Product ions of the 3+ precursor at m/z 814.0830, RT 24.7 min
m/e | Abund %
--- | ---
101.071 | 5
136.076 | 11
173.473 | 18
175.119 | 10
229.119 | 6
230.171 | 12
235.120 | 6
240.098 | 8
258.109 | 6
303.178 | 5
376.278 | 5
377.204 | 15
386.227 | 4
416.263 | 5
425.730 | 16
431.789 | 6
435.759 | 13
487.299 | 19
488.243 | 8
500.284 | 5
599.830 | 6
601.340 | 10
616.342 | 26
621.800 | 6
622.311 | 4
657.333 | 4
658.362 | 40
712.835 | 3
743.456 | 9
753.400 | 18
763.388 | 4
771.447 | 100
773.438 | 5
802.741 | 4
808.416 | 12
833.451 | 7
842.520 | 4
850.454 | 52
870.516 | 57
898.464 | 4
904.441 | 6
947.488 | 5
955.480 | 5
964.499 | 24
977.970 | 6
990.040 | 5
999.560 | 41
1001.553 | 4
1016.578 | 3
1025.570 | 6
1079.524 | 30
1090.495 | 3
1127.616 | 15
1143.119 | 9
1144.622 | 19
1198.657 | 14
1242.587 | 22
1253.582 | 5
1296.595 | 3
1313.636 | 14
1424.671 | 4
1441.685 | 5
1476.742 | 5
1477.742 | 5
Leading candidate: [+229.1629]-EELGLVEQAYDNPHEALQR (99%)
Modified residues: a TMT 6/10/11-plex tag on the N-terminus; Formula: C103[13C]4H167N28[15N]O36; Error: +1.6 ppm; Cleavages seen: 16 of 18; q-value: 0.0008; Protein match: MPN domain-containing protein (CHLRE_01g016050v5, A0A2K3E5Q8); Position in protein: 926-944; Species: Chlamydomonas reinhardtii; Stretches of unproven order: E1-L3
Peak identities: 101.071 [Imm-Q], 136.076 [Imm-Y], 175.119 [y1], 229.119 [int VE], 230.171 [tag ion], 235.120 [int PH], 240.098 [int EQ-18], 258.109 [int EQ], 303.178 [y2], 377.204 [y6^2], 416.263 [y3], 425.730 [y7^2], 487.299 [y4], 601.340 [b3], 616.342 [y5], 621.800 [y10^2], 658.362 [b4], 712.835 [y12-17^2], 743.456 [a5], 753.400 [y6], 771.447 [b5], 842.520 [a6], 850.454 [y7], 870.516 [b6], 904.441 [b14-17^2], 964.499 [y8], 999.560 [b7], 1079.524 [y9], 1127.616 [b8], 1198.657 [b9], 1242.587 [y10], 1296.595 [y11-17], 1313.636 [y11], 1441.685 [y12], 1476.742 [b11], 1477.742 [b11 iso1]

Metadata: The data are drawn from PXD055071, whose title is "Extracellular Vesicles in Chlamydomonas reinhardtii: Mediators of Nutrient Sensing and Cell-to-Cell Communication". The sample is from Chlamydomonas reinhardtii. The sample: material: extracellular vesicles from culture medium. Digested with trypsin. Measured on Orbitrap Fusion (HCD).